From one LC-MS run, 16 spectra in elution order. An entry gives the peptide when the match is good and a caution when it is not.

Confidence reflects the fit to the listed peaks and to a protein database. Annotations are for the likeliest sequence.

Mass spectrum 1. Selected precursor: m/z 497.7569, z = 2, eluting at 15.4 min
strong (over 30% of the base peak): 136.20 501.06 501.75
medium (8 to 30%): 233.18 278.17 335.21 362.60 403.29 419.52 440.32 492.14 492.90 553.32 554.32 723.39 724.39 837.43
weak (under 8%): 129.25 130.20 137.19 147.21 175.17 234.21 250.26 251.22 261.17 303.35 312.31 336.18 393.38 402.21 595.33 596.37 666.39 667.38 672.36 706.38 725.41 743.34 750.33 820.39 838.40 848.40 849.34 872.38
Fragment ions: nothing assigned
Best hit: none found

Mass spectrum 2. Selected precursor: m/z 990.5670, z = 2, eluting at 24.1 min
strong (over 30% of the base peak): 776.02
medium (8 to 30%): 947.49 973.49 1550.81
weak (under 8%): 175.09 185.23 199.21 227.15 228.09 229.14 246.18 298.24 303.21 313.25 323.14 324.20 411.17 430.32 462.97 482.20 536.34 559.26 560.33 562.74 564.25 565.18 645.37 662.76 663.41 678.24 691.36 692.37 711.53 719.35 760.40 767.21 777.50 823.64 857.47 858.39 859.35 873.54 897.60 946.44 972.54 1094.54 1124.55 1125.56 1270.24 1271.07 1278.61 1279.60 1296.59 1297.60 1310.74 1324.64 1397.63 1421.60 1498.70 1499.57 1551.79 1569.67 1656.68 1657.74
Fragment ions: nothing assigned
Best hit: no reliable match

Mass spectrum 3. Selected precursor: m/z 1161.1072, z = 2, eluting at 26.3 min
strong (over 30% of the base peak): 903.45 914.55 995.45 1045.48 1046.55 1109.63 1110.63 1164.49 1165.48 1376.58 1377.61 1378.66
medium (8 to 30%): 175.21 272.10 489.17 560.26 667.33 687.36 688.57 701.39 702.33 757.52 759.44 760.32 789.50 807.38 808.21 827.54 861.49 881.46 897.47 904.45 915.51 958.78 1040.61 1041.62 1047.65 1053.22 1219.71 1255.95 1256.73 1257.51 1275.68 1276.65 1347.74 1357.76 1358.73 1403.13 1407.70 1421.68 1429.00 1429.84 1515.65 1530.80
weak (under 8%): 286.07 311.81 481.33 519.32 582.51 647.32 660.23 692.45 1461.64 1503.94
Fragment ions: nothing assigned
Best hit: unknown

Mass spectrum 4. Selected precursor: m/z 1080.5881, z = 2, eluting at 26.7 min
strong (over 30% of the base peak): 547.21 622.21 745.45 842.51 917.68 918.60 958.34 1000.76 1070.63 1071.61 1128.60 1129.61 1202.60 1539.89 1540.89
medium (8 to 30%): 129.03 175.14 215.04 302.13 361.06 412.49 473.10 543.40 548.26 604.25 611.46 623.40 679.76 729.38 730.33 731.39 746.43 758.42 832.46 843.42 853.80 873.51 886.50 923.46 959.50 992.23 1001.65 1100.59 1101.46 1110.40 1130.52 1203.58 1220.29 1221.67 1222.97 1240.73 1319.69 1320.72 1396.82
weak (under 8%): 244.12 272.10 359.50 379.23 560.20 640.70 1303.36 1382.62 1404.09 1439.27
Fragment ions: nothing assigned
Best hit: no peptide assigned

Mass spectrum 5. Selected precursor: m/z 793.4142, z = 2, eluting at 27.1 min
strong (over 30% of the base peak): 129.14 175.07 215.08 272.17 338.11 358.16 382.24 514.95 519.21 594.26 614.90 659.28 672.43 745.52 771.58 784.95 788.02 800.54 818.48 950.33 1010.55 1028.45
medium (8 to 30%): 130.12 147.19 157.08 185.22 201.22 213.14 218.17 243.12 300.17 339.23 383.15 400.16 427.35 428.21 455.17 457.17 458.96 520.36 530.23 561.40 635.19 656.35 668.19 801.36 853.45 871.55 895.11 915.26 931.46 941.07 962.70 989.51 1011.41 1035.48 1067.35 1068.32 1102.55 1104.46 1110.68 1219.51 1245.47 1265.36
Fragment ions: {"y1": 175.07, "y4": 519.21, "y7": 818.48, "y8": 931.46, "y9": 1028.45, "y9++": 514.95, "y11++": 614.90, "y12++": 672.43, "b2": 243.12, "b3": 358.16, "b4": 457.17, "b10": 1067.35, "y1-H2O": 157.08, "a2": 215.08, "a5": 530.23, "y4 isotope": 520.36, "b10 isotope": 1068.32}
Best hit: IEDVTPIPSDSTRR
Reliability: 90%

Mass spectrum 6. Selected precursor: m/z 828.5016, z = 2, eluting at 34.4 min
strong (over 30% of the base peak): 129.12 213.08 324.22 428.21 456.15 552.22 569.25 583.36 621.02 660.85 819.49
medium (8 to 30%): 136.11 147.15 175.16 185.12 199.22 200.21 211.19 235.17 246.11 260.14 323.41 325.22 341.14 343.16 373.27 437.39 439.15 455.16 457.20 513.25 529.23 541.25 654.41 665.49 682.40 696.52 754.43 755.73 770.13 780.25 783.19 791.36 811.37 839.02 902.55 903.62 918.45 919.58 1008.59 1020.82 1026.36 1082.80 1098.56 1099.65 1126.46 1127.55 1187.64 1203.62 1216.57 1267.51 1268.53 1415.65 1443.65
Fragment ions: nothing assigned
Best hit: not identified

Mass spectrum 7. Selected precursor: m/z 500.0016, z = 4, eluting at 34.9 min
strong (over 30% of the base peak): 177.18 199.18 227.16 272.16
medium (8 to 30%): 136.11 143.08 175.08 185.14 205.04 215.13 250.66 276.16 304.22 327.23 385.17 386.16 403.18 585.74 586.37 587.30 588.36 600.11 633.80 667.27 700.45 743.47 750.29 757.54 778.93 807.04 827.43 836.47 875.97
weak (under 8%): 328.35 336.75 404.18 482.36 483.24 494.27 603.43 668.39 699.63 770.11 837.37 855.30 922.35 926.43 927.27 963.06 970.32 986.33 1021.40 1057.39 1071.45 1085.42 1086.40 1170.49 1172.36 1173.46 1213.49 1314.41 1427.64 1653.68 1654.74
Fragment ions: {"y1": 175.08, "y2": 272.16, "y3": 385.17, "y9": 1170.49, "y9++": 585.74, "b2": 143.08, "b4++": 136.11, "b10": 827.43, "b13+++": 403.18, "b16++": 807.04, "b11-H2O++": 483.24}
Best hit: AAAGISSPATRSHM[Oxidation]EELPR
Reliability: 65%
Also possible: something else, 35%

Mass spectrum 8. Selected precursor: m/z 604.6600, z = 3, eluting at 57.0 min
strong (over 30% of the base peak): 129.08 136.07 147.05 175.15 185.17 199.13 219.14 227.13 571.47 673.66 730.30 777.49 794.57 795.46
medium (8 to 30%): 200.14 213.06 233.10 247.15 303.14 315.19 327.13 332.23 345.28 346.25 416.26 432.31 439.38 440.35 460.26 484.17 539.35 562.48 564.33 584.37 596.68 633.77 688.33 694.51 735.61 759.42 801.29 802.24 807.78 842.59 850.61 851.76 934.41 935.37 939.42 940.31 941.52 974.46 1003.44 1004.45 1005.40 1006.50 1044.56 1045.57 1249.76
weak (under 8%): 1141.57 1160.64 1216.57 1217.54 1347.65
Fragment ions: nothing assigned
Best hit: unknown

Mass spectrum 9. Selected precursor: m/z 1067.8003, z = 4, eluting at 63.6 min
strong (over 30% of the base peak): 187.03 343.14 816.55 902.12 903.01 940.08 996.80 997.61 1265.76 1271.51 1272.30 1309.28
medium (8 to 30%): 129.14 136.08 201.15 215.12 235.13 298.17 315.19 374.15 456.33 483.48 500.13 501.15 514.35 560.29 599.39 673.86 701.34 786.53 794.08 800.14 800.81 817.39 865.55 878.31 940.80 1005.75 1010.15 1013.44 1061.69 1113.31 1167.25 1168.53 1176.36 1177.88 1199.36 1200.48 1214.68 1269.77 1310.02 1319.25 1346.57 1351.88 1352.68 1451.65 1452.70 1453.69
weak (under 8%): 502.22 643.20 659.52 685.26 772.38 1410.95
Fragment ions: nothing assigned
Best hit: not identified

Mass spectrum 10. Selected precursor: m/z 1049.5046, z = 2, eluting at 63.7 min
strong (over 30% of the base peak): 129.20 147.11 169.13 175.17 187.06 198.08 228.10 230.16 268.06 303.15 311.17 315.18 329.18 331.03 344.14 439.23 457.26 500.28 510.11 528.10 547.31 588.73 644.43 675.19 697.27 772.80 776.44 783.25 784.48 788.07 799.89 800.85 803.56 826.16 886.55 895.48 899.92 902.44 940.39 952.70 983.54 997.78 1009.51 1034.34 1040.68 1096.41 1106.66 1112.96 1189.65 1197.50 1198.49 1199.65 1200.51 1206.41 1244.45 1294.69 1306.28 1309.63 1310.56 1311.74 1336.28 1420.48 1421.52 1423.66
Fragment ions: nothing assigned
Best hit: unidentified

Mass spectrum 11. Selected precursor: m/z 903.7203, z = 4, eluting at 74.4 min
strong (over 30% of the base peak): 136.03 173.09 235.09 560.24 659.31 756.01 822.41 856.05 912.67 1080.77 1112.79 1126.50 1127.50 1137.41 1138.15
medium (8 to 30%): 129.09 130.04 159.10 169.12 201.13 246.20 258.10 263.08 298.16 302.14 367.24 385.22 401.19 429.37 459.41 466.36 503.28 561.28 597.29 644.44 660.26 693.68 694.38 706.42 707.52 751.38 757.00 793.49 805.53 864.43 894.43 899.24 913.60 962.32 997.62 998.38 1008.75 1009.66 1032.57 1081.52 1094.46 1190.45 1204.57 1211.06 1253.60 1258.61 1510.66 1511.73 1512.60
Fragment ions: nothing assigned
Best hit: no confident match

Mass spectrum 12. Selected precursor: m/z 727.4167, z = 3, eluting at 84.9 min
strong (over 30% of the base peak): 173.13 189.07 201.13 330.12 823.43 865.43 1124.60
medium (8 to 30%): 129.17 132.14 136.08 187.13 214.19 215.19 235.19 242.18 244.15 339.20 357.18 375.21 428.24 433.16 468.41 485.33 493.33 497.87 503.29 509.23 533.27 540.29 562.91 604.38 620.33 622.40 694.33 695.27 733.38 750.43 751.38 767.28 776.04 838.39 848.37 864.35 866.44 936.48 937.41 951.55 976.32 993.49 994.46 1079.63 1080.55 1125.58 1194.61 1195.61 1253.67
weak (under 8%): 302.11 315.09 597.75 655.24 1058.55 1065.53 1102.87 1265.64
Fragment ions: nothing assigned
Best hit: none found

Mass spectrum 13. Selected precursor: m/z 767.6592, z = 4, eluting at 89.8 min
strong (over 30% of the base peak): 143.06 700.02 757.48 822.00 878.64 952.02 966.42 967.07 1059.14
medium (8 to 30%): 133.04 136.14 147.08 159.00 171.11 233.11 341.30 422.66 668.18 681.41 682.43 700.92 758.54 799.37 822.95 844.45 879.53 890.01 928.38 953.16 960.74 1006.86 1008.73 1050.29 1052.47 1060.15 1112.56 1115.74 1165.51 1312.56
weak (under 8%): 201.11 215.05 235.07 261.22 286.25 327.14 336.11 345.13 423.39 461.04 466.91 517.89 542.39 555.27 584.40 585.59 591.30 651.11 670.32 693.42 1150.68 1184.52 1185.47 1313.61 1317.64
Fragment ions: nothing assigned
Best hit: unknown

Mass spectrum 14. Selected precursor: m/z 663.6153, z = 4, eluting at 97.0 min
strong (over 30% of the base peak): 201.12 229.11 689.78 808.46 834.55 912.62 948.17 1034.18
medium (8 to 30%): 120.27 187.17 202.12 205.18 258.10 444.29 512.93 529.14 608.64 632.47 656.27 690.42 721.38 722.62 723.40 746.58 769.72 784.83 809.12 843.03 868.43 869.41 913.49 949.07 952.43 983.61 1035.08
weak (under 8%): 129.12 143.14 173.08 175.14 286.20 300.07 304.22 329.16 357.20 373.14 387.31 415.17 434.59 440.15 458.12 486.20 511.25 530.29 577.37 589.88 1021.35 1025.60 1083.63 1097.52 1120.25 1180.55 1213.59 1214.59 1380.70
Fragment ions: nothing assigned
Best hit: unknown

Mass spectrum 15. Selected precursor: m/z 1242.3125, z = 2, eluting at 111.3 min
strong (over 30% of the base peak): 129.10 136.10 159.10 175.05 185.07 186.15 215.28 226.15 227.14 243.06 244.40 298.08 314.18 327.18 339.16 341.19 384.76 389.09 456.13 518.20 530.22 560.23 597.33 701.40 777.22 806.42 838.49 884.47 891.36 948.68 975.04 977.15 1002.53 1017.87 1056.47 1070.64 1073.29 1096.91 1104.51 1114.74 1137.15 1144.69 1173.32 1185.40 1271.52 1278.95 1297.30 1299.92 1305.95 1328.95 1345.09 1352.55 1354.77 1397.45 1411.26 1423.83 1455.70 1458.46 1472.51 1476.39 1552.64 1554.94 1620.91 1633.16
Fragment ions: nothing assigned
Best hit: no peptide assigned

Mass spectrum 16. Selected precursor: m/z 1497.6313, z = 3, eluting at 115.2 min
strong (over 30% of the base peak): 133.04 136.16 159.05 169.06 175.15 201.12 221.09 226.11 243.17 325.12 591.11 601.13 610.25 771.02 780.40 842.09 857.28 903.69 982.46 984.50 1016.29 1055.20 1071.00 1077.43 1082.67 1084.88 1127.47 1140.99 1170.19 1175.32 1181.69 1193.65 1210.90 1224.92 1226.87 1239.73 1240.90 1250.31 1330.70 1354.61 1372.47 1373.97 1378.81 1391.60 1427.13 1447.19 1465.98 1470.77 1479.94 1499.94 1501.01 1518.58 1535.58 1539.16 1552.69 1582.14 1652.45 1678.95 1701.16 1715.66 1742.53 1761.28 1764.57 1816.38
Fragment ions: nothing assigned
Best hit: no confident match

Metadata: Enzyme: trypsin. Fragmentation was carried out by HCD, with Orbitrap Fusion as the instrument. The fragment scans are low resolution (about ±0.5 m/z).